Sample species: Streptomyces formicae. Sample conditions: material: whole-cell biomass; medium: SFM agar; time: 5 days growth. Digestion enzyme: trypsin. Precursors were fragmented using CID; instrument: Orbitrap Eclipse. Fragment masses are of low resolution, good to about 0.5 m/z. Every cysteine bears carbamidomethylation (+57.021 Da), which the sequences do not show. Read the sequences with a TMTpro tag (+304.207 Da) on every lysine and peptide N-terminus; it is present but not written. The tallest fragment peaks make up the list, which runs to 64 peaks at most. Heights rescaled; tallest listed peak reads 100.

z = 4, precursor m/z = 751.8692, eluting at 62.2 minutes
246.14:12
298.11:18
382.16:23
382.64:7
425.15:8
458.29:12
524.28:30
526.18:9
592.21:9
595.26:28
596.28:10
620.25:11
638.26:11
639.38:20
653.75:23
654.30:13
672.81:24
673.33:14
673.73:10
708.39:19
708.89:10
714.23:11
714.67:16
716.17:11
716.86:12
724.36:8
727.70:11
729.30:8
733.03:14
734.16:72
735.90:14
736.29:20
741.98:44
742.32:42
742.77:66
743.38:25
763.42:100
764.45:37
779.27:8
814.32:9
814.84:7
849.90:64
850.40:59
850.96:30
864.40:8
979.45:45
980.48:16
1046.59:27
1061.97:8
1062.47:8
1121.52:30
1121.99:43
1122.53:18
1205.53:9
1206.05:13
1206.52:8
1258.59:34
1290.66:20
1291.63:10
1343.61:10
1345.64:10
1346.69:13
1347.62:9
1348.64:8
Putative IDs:
1. RYEEEYGLPDAAPEDTTPAPPPER [90%]
Formula: C126[13C]7H199N31[15N]2O46 | Error: +1.8 ppm | Explained intensity: 27% | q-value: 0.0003 | Species: Streptomyces formicae | Measured neutral mass: 3003.448 Da | Order taken from the database: R1-L8, P9-A11, P13-T17, P18-A19, P20-R24
Peak labels:
246.14:12 <?>
298.11:18 <?>
382.16:23 <y(7)++>
382.64:7 <?>
425.15:8 <?>
458.29:12 <?>
524.28:30 <?>
526.18:9 <?>
592.21:9 <?>
595.26:28 <y(5)+>
596.28:10 <?>
620.25:11 <?>
638.26:11 <?>
639.38:20 <?>
653.75:23 <y(12)++>
654.30:13 <?>
672.81:24 <b(8)++>
673.33:14 <?>
673.73:10 <?>
708.39:19 <?>
708.89:10 <?>
714.23:11 <?>
714.67:16 <?>
716.17:11 <?>
716.86:12 <?>
724.36:8 <?>
727.70:11 <?>
729.30:8 <?>
733.03:14 <?>
734.16:72 <?>
735.90:14 <?>
736.29:20 <?>
741.98:44 <?>
742.32:42 <?>
742.77:66 <?>
743.38:25 <?>
763.42:100 <y(7)+>
764.45:37 <y(7)+ iso1>
779.27:8 <?>
814.32:9 <b(11)++>
814.84:7 <?>
849.90:64 <b(12)++>
850.40:59 <?>
850.96:30 <?>
864.40:8 <?>
979.45:45 <?>
980.48:16 <?>
1046.59:27 <?>
1061.97:8 <y(20)++ or b(16)-H2O++>
1062.47:8 <?>
1121.52:30 <?>
1121.99:43 <b(17)++>
1122.53:18 <?>
1205.53:9 <?>
1206.05:13 <b(19)++>
1206.52:8 <?>
1258.59:34 <?>
1290.66:20 <?>
1291.63:10 <?>
1343.61:10 <?>
1345.64:10 <?>
1346.69:13 <?>
1347.62:9 <?>
1348.64:8 <?>